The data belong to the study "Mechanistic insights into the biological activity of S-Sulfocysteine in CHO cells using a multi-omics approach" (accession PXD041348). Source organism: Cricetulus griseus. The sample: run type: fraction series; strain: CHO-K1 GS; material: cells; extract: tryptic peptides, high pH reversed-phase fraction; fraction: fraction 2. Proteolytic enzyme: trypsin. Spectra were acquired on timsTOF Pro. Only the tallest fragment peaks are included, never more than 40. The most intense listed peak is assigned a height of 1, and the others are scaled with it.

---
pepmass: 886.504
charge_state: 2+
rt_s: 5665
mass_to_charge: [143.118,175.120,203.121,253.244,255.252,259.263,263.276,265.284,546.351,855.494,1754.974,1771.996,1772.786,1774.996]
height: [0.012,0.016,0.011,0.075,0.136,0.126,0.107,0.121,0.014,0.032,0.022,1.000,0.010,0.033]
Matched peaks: {"175.120": "y1", "546.351": "b3", "1771.996": "prec"}
Candidates, best first: {"[TMTpro]-AAVQQLQAEGLSPR": 0.60}